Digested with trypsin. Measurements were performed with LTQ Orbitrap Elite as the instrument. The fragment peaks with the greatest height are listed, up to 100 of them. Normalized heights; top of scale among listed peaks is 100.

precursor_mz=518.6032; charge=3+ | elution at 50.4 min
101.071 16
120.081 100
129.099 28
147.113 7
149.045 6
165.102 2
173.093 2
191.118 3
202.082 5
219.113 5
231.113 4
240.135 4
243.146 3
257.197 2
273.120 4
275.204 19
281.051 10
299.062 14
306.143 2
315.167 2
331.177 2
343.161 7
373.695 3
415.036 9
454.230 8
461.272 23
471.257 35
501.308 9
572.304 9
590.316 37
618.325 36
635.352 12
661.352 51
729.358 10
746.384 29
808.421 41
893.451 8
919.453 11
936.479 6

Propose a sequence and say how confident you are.
- KNDLFQFAEGEKK [0.99]

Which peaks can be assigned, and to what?
Imm-Q (101.07) | Imm-F (120.08) | y1 (147.11) | FA-CO internal (191.12) | FA internal (219.11) | b2 (243.15) | y2-H2O (257.20) | GEK internal (315.17) | y6(2+) (331.18) | NDL internal (343.16) | b6(2+) (373.70) | b4-NH3 (454.23) | y4 (461.27) | b4 (471.26) | y5-H2O (572.30) | y5 (590.32) | b5 (618.33) | y6 (661.35) | b6-NH3 (729.36) | b6 (746.38) | y7 (808.42) | b7 (893.45) | y8-NH3 (919.45) | y8 (936.48)

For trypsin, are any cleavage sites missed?
2; cleavage was missed after K1 and K12.

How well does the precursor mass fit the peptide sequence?
The error is -0.5 ppm, given a calculated m/z of 518.6035.

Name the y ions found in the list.
y1, y4, y5, y6, y7 and y8.

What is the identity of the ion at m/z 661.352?
That's y6 at m/z 661.352, in other words the last 6 residues (AEGEKK), charge 1+.